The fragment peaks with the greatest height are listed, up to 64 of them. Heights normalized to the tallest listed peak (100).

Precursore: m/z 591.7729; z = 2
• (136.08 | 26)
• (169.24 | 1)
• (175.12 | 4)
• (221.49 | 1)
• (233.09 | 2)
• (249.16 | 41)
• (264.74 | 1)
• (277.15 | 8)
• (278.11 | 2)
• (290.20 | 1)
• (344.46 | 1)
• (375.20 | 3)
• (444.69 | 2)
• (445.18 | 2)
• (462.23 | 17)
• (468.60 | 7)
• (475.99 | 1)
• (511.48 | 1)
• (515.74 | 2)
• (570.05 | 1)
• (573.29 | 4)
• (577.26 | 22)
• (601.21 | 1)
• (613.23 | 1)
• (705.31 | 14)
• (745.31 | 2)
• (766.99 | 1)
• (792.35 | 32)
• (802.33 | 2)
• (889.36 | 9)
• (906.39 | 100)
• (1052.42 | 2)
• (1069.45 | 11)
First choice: LYNSQDSAER
Confidence: 99%
Modified residues: none; Precursor mass error: -0.0 ppm; Precursor neutral mass: 1181.531 Da
Fragment assignments: 136.08 is Y immonium, 175.12 is y1, 249.16 is a2, 277.15 is b2, 278.11 is internal YN, 375.20 is y3, 444.69 is y8-H2O^2, 445.18 is y8-NH3^2, 462.23 is y4, 577.26 is y5, 705.31 is y6, 792.35 is y7, 889.36 is y8-NH3, 906.39 is y8, 1052.42 is y9-NH3, 1069.45 is y9

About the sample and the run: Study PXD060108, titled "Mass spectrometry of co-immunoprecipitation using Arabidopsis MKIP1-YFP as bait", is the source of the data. Sample origin: Arabidopsis thaliana. The sample: strain: Col-0; extract: anti-YFP co-immunoprecipitate. Digest: trypsin. The data come from Q Exactive. Where isotope peaks gave a fragment's charge, it was converted to its singly charged m/z.